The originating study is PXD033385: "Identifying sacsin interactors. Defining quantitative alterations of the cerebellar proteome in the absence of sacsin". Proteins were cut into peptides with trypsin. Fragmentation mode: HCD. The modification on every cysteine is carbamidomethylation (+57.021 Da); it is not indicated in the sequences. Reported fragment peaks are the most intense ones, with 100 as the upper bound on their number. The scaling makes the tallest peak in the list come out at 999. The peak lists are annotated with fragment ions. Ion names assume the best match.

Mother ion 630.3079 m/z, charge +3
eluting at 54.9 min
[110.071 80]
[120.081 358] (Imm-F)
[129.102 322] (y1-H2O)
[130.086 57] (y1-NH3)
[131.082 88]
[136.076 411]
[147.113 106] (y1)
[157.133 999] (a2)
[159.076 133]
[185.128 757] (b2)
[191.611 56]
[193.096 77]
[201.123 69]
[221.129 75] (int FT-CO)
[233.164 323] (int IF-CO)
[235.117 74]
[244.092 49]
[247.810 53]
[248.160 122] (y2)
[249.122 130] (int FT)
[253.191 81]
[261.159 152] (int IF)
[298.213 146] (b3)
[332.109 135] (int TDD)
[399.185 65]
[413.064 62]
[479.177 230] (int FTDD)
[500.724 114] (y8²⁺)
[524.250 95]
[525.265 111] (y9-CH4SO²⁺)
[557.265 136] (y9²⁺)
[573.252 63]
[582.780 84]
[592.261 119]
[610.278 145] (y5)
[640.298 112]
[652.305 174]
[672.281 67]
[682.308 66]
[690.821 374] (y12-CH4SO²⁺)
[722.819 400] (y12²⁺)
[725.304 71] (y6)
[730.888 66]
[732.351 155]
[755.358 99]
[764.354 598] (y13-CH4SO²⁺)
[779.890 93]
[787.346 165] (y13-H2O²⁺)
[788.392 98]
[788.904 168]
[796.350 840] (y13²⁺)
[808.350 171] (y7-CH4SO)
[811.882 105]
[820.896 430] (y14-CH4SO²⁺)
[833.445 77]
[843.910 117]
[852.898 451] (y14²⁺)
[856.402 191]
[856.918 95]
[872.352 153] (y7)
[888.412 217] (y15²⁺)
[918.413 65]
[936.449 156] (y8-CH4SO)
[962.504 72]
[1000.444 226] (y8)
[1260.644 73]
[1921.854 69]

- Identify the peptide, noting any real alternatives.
  1) LAIFTDDIKM[Oxidation]DSQM[Oxidation]TK	0.99

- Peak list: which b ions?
  b2 and b3.